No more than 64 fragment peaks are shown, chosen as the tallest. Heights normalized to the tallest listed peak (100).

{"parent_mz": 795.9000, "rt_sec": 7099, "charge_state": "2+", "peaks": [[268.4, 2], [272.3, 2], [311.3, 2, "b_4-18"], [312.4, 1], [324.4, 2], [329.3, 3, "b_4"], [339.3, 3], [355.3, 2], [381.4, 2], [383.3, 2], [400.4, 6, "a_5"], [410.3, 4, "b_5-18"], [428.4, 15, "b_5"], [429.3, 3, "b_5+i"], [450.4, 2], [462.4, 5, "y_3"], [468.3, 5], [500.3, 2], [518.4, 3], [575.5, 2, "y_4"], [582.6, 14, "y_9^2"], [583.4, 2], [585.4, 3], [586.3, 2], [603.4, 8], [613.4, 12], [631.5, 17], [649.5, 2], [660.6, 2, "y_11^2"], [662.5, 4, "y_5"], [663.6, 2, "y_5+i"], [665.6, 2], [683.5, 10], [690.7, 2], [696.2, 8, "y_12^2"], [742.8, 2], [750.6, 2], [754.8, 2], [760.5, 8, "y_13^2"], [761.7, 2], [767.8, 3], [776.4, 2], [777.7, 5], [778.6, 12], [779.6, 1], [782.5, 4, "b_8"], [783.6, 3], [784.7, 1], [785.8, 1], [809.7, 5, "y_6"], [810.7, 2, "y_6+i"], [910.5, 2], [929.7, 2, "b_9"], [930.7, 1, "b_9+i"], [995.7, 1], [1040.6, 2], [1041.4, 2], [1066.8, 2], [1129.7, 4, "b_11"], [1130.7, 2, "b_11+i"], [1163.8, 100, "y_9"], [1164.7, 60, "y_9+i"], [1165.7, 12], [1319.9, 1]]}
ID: AEAGVPAE[+57.0215]FSIWTR [fairly high]
Calculated monoisotopic mass: 1589.7838 Da; Mass error: +1.0 ppm; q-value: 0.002; Source protein: Filamin-A (FLNA, P21333); Residues: 2251-2264; Species: Homo sapiens; Measured neutral mass: 1589.785 Da

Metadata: The sample material stems from Homo sapiens. Conditions of this sample: material: carotid atherosclerotic plaque tissue; clinical group: carotid atherosclerosis; method: SDS-PAGE in-gel tryptic digest, label-free LC-MS/MS; fraction: gel band 1. Digestion enzyme: trypsin. Fragmentation: CID. Expect fragment mass errors of up to 0.5 m/z.